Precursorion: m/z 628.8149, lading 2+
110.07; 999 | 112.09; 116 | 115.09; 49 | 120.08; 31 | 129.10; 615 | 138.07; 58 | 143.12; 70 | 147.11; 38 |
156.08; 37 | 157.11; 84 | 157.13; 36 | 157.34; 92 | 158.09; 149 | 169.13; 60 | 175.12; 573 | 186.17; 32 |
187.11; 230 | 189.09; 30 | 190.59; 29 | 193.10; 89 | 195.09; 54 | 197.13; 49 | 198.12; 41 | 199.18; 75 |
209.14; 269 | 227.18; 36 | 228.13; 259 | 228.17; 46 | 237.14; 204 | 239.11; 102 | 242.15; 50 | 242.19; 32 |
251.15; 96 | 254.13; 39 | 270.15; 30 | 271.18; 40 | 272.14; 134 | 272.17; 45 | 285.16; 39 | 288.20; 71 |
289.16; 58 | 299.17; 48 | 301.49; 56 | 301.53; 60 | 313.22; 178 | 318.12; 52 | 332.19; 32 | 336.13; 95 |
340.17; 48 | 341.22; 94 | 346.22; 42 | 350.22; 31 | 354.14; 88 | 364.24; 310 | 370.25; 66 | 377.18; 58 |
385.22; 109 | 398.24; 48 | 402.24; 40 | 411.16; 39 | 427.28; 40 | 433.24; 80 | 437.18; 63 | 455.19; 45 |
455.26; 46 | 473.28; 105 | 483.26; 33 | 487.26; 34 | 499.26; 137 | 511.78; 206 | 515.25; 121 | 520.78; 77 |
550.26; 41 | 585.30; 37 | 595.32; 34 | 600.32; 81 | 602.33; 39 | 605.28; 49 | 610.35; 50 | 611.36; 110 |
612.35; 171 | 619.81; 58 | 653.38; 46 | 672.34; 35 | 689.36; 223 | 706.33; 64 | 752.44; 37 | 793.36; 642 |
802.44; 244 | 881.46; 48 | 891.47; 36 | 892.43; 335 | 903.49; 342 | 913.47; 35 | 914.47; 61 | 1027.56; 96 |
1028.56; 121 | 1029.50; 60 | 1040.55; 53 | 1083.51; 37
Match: SEHTLSEALNR
P(correct): 0.99
Formula: C51H85N17O20
Precursor mass error: -0.3 ppm
Backbone bonds with an ion: 10 of 10
Precursor neutral mass: 1255.615 Da
Order not fixed by the main ion series: none
Matched peaks:
ion	m/z
imm(H)	110.07
imm(R-NH3)	112.09
y1-H2O	157.11
y1-NH3	158.09
y1	175.12
a2	189.09
y2-NH3	272.14
y2	289.16
int ALN	299.17
b3-H2O	336.13
b3	354.14
y3-NH3	385.22
y3	402.24
b4-H2O	437.18
b4	455.19
y4	473.28
y9-H2O++	511.78
y9++	520.78
b5-H2O	550.26
y10++	585.30
y5	602.33
prec-H2O++	619.81
y6-NH3	672.34
y6	689.36
y7	802.44
y8	903.49
y9	1040.55

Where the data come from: The biological source of the sample is Streptomyces peucetius subsp. caesius. The digestion used trypsin. The instrument in this experiment was Q Exactive HF; ions were fragmented by HCD.